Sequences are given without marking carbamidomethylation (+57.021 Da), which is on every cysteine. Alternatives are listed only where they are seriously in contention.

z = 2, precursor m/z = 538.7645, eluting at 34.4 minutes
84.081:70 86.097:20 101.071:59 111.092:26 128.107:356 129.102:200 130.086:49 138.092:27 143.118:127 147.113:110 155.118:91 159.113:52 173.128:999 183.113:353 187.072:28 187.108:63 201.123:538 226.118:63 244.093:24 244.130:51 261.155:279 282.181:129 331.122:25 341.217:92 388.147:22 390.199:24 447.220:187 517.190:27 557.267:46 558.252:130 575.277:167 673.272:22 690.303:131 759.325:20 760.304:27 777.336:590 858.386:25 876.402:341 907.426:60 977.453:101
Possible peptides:
#1 VTVSDQGENK | secure, 99%
Molecular formula: C43H73N13O19
Theoretical neutral mass: 1075.5146 Da
Error: -0.1 ppm
Explained intensity: 85%
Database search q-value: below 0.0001
Measured neutral mass: 1075.514 Da
Order not fixed by the main ion series: none
Marked peaks: {"a2": 173.128, "y7": 777.336, "b2": 201.123, "b2-18": 183.113, "y8": 876.402, "y2": 261.155, "y1-18": 129.102, "y4": 447.220, "y5": 575.277, "y6": 690.303, "y5-17": 558.252, "b3-18": 282.181, "y1": 147.113, "y9": 977.453, "Imm-K-17": 84.081, "internal-VS": 187.108, "Imm-Q": 101.071, "internal-VS-28": 159.113, "y2-17": 244.130, "y1-17": 130.086, "y5-18": 557.267, "internal-GE": 187.072, "y7-17": 760.304, "y8-18": 858.386, "internal-SDQ": 331.122, "y3": 390.199, "internal-DQ": 244.093, "internal-SDQG": 388.147, "y6-17": 673.272, "y7-18": 759.325}

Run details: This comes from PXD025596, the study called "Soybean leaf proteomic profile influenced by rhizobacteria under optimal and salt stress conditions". The biological material was derived from Glycine max. Experimental condition: material: leaf; setting: growth chamber, vermiculite; time: 28 days after planting. The protease used was trypsin. Spectra were acquired on Q Exactive HF.